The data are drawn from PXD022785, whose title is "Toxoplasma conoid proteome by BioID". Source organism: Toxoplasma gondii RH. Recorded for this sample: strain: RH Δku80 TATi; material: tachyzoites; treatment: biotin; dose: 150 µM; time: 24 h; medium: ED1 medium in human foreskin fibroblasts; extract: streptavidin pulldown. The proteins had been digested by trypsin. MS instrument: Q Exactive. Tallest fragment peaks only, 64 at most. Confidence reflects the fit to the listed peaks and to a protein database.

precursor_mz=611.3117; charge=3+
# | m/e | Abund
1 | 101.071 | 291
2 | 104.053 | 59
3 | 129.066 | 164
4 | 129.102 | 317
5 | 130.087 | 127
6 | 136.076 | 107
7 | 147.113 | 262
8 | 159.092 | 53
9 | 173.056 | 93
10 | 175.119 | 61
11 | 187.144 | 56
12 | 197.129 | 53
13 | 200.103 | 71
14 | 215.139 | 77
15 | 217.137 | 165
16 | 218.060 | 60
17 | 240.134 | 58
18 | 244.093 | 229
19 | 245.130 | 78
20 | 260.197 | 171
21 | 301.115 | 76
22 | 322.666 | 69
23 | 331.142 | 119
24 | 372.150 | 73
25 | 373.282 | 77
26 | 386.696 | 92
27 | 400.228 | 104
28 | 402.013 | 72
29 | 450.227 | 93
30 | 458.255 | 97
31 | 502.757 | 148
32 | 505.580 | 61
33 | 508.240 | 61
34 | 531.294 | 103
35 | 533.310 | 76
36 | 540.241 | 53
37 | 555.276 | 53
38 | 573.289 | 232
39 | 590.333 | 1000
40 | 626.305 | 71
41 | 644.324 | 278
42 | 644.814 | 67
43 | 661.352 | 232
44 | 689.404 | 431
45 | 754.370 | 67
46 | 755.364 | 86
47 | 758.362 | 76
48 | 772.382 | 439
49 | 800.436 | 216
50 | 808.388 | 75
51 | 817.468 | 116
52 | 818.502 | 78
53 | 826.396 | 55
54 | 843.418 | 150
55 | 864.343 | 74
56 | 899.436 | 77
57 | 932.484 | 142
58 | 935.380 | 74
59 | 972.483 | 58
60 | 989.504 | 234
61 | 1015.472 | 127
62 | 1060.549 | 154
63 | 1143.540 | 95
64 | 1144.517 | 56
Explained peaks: y1 (147.113) | y2 (260.197) | y3 (373.282) | y3++ (187.144) | y4 (533.310) | y5 (590.333) | y6 (689.404) | y7 (817.468) | y8 (932.484) | y9 (989.504) | y10 (1060.549) | b4 (458.255) | b5 (573.289) | b6 (644.324) | b6++ (322.666) | b7 (772.382) | b7++ (386.696) | b8 (843.418) | b10 (1015.472) | b10++ (508.240) | b11 (1143.540) | y1-H2O (129.102) | y1-NH3 (130.087) | y7-NH3 (800.436) | y9-NH3 (972.483) | b5-H2O (555.276) | b6-H2O (626.305) | b7-H2O (754.370) | b7-NH3 (755.364) | b8-NH3 (826.396) | int(AG) (129.066) | int(GD) (173.056) | int(TL-H2O) (197.129) | int(AQ) (200.103) | int(TL) (215.139) | int(GC(+57.02)) (218.060) | int(DQ) (244.093) | int(GDQ) (301.115) | int(GC(+57.02)L) (331.142) | int(QAGD) (372.150) | imm. Q (101.071)
Leading candidate: KTLDDAQAGDQVGC(+57.02)LLK [secure, 99%]
Mods: carbamidomethylation on C14 | Monoisotopic mass: 1830.9146 Da | Error: -0.7 ppm | Share of listed intensity explained: 77% | Neutral mass: 1830.913 Da